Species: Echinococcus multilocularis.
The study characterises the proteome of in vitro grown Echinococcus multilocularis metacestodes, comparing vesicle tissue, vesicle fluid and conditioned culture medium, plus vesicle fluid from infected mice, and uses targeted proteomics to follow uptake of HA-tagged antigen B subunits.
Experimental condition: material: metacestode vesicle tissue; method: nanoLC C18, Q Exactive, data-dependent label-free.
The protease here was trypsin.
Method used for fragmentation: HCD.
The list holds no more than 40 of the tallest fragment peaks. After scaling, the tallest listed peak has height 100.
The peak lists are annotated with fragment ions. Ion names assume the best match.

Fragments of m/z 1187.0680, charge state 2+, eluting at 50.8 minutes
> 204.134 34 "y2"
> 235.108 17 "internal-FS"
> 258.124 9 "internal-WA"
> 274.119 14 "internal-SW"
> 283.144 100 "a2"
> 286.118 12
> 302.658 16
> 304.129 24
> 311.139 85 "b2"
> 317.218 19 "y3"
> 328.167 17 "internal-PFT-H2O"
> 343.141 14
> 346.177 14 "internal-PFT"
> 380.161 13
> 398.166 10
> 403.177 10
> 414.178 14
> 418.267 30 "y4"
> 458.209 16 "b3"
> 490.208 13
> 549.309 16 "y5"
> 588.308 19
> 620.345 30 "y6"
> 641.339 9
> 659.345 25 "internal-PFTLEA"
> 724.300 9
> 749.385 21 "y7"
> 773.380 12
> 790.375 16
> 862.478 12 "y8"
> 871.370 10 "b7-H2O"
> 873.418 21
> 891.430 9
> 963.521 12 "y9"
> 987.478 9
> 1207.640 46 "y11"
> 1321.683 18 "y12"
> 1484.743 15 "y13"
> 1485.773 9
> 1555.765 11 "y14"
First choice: FYFSSWAYNPFTLEAMTIGK
How sure: high
Theoretical neutral mass: 2372.1187 Da
Bond coverage: 14 of 19
Protein match: Mitochondrial import receptor subunit tom70 (EmuJ_001104500, A0A068YET1)
Taxon: Echinococcus multilocularis
Measured neutral mass: 2372.121 Da
Order taken from the database: F1-Y2, S4-W6, P10-F11, G19-K20